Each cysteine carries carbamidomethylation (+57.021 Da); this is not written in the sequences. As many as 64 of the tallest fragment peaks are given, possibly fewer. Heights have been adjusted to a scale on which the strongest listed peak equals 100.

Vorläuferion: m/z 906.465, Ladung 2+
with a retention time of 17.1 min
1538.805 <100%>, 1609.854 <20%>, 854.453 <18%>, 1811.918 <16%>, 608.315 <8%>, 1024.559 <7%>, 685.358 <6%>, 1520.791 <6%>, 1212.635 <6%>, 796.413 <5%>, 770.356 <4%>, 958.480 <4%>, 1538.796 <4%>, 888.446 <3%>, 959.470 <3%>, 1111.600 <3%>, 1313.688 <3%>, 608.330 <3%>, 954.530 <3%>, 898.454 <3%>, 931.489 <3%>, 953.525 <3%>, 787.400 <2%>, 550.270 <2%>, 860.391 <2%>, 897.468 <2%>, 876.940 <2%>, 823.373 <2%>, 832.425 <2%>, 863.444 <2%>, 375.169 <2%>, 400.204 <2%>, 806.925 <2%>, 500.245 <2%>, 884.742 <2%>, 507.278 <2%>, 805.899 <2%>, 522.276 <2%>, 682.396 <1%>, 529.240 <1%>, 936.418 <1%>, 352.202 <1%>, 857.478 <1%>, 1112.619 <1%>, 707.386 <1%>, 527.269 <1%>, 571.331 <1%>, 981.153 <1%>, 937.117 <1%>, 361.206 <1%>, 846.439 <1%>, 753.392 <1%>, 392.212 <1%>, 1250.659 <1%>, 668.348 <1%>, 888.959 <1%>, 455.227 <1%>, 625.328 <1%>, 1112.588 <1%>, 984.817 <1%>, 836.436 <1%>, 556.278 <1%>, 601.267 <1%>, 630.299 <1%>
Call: AMAPGATTSAVFVTFANR [very strong, 99%]
Modifications: none; Formula: C80H126N22O24S; Calculated mass: 1810.9036 Da; Matched intensity: 39%; Backbone bonds with an ion: 10 of 17; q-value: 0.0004; Precursor neutral mass: 1810.915 Da; Order not fixed by the main ion series: A1-M2, P4-A6, T14-R18
Peak annotations: 608.315 -> y5+, 707.386 -> y6+, 854.453 -> y7+, 953.525 -> y8+, 1024.559 -> y9+, 1111.600 -> y10+, 1212.635 -> y11+, 1313.688 -> y12+, 1538.796 -> y15+, 1609.854 -> y16+, 958.480 -> b11+, 836.436 -> y7-H2O+, 1520.791 -> y15-H2O+, 796.413 -> y16-H2O++, 770.356 -> b9-H2O+, 897.468 -> precursor-H2O++, 1811.918 -> precursor+, 954.530 -> y8+ 13C

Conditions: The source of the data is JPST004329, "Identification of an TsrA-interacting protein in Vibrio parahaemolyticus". The study asks how the small protein TsrA represses the type III secretion system 2 regulator VtrB in Vibrio parahaemolyticus. His-tagged TsrA on Ni-NTA beads was incubated with bacterial lysate, and a co-purifying band of about 17 kDa was cut from an SDS-PAGE gel and identified by LC-MS/MS. Sample conditions: organism: Vibrio parahaemolyticus; strain: RIMD2210633. Cleaved with trypsin.